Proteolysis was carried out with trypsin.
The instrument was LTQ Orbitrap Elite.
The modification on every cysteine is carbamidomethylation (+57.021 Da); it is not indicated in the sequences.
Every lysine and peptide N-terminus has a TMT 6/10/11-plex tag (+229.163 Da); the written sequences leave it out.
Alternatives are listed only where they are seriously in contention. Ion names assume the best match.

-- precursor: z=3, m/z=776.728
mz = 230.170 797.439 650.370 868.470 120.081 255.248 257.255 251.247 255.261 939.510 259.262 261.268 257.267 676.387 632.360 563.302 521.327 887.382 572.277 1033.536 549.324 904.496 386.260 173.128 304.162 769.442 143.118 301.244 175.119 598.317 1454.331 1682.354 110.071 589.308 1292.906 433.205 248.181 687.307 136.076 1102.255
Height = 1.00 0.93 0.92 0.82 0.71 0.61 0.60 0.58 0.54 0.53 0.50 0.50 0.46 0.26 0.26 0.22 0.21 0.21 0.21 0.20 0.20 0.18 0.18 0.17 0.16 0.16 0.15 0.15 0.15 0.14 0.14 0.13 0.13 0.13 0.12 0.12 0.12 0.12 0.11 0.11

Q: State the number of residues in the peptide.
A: Number of residues: 19.

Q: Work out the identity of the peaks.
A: 230.17 [cleaved tag] | 797.44 [b5] | 650.37 [b4] | 868.47 [b6] | 120.08 [immonium F] | 939.51 [b7] | 632.36 [b4-18] | 521.33 [a3] | 887.38 [y7-17] | 572.28 [y4-17] | 549.32 [b3] | 386.26 [b2] | 304.16 [y2] | 769.44 [a5] | 301.24 [a1] | 175.12 [y1] | 589.31 [y4] | 687.31 [y5-17] | 136.08 [immonium Y]

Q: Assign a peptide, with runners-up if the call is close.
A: VGYTFAAVADTVEADERER (prob. 0.99)